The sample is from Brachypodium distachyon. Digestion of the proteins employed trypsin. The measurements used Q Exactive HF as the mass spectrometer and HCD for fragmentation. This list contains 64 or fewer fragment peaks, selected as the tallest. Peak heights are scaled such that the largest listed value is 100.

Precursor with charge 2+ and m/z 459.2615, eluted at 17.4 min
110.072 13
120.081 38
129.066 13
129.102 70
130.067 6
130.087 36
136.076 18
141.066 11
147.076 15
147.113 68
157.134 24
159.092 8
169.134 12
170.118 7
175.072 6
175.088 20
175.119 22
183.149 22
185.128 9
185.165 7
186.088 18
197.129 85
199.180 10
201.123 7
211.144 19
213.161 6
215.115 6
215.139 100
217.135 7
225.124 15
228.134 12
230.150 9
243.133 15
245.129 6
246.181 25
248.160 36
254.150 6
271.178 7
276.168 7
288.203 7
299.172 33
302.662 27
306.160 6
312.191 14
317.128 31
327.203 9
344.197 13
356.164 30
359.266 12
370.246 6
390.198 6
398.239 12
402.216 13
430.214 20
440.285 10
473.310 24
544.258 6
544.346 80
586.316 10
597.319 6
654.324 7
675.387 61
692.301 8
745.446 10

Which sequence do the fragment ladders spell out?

The precursor ion at m/z 459.2615 carries charge 2+, so its neutral mass is 916.508 Da.

y series (read from the C-terminus; start 19.018, water plus a proton):
y1 147.113: +128.095 = K
y2 246.181: +99.068 = V
y3 359.266: +113.085 = L/I
y4 473.310: +114.044 = N
y5 544.346: +71.036 = A
y6 675.387: +131.041 = M
MH+ minus the last y ion: 242.13 = a gap (could be E + L/I, or K + N, in either order)

What the steps support is (242.13 Da)MANLVK; they leave the rest open. I and L are not distinguished.

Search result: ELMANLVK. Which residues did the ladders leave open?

Gap 242.13 -> EL (242.127)
Calculated mass 916.505 Da; observed 916.508 Da.

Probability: 99%
Marked peaks: y1 = 147.113, y2 = 246.181, y3 = 359.266, y4 = 473.310, y5 = 544.346, y6 = 675.387, b2 = 243.133, y1-H2O = 129.102, y1-NH3 = 130.087, b2-H2O = 225.124, b3-H2O = 356.164, b6-H2O = 654.324, a2 = 215.139, internal ANL = 299.172, internal MAN = 317.128, internal NLV = 327.203, internal ANLV = 398.239, internal LMAN = 430.214